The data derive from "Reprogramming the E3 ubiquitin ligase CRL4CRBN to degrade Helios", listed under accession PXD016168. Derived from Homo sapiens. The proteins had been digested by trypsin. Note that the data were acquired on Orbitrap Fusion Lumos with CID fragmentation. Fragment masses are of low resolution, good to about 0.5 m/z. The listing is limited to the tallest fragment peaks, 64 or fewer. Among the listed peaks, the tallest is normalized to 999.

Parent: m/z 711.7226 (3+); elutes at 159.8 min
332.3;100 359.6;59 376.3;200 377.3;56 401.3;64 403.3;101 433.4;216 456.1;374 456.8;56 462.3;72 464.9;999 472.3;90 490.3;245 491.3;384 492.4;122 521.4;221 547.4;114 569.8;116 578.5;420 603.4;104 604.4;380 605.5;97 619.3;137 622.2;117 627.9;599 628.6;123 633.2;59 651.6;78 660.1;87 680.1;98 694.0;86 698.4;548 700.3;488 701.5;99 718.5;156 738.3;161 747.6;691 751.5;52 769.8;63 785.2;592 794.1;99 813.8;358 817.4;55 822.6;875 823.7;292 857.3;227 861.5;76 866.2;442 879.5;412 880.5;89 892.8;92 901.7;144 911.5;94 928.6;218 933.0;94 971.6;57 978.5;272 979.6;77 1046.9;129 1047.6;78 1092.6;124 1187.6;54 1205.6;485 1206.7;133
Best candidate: AFLASPEYVNLPINGNGK[TMT6plex]
Estimated probability: 0.99
Formula: C95[13C]4H154N23[15N]O28
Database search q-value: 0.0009
From protein: Glutathione S-transferase P (GSTP1, P09211)
Residues: 192-209
Protein's organism: Homo sapiens
Interpreted peaks: 376.3 y(1), 433.4 y(2), 547.4 y(3), 604.4 y(4), 718.5 y(5), 928.6 y(7), 464.9 y(7)²⁺, 521.4 y(8)²⁺, 578.5 y(9)²⁺, 627.9 y(10)²⁺, 822.6 y(13)²⁺, 866.2 y(14)²⁺, 901.7 y(15)²⁺, 332.3 b(3), 403.3 b(4), 490.3 b(5), 978.5 b(9), 1092.6 b(10), 1205.6 b(11), 603.4 b(11)²⁺, 794.1 b(15)²⁺, 911.5 y(7)-NH3, 472.3 b(5)-H2O, 698.4 b(7)-H2O, 861.5 b(8)-H2O, 1187.6 b(11)-H2O, 785.2 b(15)-H2O²⁺, 462.3 a(5), 879.5 b(17)²⁺ or b(8), 377.3 y(1) iso1, 605.5 y(4) iso1, 979.6 b(9) iso1, 1206.7 b(11) iso1